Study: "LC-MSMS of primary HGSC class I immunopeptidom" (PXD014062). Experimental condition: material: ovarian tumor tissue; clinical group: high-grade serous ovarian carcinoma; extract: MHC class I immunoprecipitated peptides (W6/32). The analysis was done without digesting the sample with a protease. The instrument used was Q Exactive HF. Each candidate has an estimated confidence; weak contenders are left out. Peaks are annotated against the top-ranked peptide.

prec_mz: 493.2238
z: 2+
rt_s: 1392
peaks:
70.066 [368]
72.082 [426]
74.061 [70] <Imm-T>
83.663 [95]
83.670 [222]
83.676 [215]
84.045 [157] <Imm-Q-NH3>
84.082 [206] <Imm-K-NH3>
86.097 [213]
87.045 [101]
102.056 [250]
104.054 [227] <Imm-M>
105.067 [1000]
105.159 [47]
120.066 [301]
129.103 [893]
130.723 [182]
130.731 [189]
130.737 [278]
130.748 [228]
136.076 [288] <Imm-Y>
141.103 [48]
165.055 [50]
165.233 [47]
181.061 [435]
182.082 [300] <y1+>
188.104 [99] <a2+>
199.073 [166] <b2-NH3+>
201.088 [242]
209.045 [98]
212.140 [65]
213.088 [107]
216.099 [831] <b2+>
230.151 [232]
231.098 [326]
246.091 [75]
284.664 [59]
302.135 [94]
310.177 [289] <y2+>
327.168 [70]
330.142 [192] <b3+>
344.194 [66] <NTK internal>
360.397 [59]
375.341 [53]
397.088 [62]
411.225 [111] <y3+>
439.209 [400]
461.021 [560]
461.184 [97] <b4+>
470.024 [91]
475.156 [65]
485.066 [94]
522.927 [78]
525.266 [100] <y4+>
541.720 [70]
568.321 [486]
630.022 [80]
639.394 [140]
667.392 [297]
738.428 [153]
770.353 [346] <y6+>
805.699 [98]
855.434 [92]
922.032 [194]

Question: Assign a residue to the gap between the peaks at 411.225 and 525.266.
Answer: Here the gap is 114.041, a match for asparagine (N) with its residue mass of 114.043.

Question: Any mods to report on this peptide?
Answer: None to report.

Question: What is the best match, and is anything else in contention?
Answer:
* SQNMNTKY (confident, 99%)

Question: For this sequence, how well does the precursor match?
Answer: The deviation from the calculated m/z of 493.2240 is -0.4 ppm.

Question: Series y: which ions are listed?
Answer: y1, y2, y3, y4 and y6.

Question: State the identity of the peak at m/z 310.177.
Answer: The peak at m/z 310.177 comes from y2+, that is, the last 2 residues (KY), charge 1+.